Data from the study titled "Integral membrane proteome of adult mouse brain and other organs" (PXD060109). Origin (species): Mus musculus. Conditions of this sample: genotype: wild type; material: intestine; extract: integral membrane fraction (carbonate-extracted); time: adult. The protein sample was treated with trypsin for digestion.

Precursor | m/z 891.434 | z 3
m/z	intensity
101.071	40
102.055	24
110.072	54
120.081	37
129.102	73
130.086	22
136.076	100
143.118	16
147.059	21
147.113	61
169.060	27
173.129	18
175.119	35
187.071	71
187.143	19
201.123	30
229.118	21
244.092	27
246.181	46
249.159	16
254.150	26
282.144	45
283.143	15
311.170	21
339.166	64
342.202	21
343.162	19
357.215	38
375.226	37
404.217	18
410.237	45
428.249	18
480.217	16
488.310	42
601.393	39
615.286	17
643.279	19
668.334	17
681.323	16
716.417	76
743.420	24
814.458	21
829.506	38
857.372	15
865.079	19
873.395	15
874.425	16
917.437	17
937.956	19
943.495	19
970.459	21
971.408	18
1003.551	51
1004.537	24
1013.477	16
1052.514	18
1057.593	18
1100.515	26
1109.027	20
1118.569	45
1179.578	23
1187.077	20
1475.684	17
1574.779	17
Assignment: EGLGVNEVHYVDNQDC[+71.0371]IDLIEVK
Est. probability: 0.90
Modified residues: propionamide on C16 | Formula: C115H182N30O41S | Theoretical neutral mass: 2671.2799 Da | Bond coverage: 15 of 22 | Taxon: Mus musculus | Observed mass: 2671.280 Da
Annotation: 101.071 [immonium Q] | 102.055 [a1+] | 110.072 [immonium H] | 129.102 [y1-H2O+] | 130.086 [y1-NH3+] | 136.076 [immonium Y] | 147.113 [y1+] | 169.060 [b2-H2O+] | 187.071 [b2+] | 201.123 [int. EV-CO] | 229.118 [int. EV] | 244.092 [int. NE] | 246.181 [y2+] | 282.144 [b3-H2O+] | 339.166 [b4-H2O+] | 342.202 [int. IDL] | 343.162 [int. VNE] | 357.215 [y3-H2O+] | 375.226 [y3+] | 480.217 [int. NEVH] | 488.310 [y4+] | 601.393 [y5+] | 681.323 [b7-H2O+] | 716.417 [y6+] | 829.506 [y7+] | 917.437 [b9-H2O+] | 937.956 [y15++] | 1003.551 [y8+] | 1100.515 [y18-NH3++] | 1109.027 [y18++] | 1118.569 [y9+] | 1179.578 [b11-H2O+] | 1187.077 [y20++] | 1475.684 [y12+] | 1574.779 [y13+]